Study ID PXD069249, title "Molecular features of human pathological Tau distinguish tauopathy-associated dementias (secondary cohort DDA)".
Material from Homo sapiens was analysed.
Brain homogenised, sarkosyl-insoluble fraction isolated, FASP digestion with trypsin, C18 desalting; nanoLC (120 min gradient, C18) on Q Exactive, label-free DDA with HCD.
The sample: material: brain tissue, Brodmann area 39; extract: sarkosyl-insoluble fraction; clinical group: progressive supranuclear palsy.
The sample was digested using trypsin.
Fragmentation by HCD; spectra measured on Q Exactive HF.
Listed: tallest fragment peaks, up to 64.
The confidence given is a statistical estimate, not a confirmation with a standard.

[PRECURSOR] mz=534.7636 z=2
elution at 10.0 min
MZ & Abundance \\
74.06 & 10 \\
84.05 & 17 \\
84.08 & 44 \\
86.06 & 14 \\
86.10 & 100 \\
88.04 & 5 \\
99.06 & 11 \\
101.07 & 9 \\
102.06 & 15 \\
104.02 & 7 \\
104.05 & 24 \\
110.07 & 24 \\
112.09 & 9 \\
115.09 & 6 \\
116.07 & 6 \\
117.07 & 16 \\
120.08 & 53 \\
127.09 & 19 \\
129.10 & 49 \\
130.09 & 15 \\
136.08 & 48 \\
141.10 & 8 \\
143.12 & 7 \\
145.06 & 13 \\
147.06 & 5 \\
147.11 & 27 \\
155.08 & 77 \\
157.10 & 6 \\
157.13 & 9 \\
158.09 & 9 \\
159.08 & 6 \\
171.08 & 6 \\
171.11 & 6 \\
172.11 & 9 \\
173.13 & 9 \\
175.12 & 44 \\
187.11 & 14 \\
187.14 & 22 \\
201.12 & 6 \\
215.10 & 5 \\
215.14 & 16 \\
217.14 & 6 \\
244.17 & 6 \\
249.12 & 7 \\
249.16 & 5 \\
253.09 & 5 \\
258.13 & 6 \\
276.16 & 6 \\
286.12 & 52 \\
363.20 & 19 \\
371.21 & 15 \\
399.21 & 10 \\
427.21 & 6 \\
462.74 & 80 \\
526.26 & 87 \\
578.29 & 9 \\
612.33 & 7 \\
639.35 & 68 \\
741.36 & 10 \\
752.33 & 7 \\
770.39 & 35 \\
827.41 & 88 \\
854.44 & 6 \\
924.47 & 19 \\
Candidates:
#1 GSPGMIYSTR [0.99]
PTMs: none; Elemental formula: C45H73N13O15S; Precursor mass error: +5.3 ppm; Explained intensity: 61%; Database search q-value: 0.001; Protein: Voltage-gated potassium channel subunit beta-2 (KCNAB2, Q13303); Protein's organism: Homo sapiens; Precursor neutral mass: 1067.513 Da; Cleavage: one end was not made by the enzyme
Identified fragments: 74.06 immonium T; 86.10 immonium L/I; 104.05 immonium M; 112.09 immonium R-NH3; 117.07 a2; 127.09 internal-PG-CO; 136.08 immonium Y; 145.06 b2; 155.08 internal-PG; 158.09 y1-NH3; 175.12 y1; 286.12 internal-PGM; 363.20 y3; 399.21 internal-PGMI; 462.74 y8^2+; 526.26 y4; 639.35 y5; 770.39 y6; 827.41 y7; 924.47 y8